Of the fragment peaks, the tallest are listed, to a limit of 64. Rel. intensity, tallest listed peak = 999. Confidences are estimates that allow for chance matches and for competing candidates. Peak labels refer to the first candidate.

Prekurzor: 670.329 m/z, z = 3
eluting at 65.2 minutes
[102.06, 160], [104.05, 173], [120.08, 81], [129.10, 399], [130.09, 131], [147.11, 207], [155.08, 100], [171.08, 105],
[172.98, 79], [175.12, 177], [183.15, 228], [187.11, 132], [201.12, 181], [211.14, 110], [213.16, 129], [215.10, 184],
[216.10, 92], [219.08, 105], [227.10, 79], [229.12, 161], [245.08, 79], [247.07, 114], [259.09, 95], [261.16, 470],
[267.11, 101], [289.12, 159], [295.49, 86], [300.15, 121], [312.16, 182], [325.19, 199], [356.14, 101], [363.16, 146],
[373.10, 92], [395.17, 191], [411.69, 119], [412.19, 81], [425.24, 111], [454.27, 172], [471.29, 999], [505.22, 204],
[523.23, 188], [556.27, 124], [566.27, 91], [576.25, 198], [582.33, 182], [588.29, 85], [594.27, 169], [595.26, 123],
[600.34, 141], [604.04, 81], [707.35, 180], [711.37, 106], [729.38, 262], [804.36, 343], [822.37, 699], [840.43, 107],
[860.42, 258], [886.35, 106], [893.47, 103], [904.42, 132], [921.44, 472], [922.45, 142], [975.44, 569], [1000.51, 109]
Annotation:
* 102.06 = a1
* 104.05 = imm M
* 129.10 = y1-H2O
* 130.09 = y1-NH3
* 147.11 = y1
* 183.15 = internal PI-CO
* 187.11 = internal DV-CO
* 201.12 = internal LD-CO
* 211.14 = internal PI
* 213.16 = internal VL
* 215.10 = internal DV
* 219.08 = internal DM-CO
* 227.10 = internal EP
* 229.12 = internal LD
* 247.07 = internal DM
* 259.09 = internal EE
* 261.16 = y2
* 267.11 = b2
* 289.12 = b5-NH3^2
* 300.15 = internal ALD
* 325.19 = internal PIN
* 356.14 = internal EEP
* 395.17 = b3
* 411.69 = b7^2
* 454.27 = y4-NH3
* 471.29 = y4
* 505.22 = b4-H2O
* 523.23 = b4
* 566.27 = b10-H2O^2
* 576.25 = b5-H2O
* 582.33 = y5-H2O
* 594.27 = b5
* 600.34 = y5
* 707.35 = b6
* 711.37 = y6-H2O
* 729.38 = y6
* 804.36 = b7-H2O
* 822.37 = b7
* 860.42 = y7
* 904.42 = b8-NH3
* 921.44 = b8
* 975.44 = y8
Best match: EHQQALDVLDMEEPINK
Assignment confidence: 0.99
Monoisotopic mass: 2007.9572 Da; Intensity explained: 80%; Bond coverage: 14 of 16; Protein: Cell division cycle protein 16 homolog (CDC16, Q13042); Protein's organism: Homo sapiens; Measured neutral mass: 2007.965 Da

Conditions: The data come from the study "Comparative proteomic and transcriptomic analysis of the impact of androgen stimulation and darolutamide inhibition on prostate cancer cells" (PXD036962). Sampled organism(s): Homo sapiens. Recorded for this sample: strain: VCaP; material: prostate cancer cell line. Enzymatic digestion was performed using trypsin. MS/MS on Q Exactive Plus, fragmentation by HCD.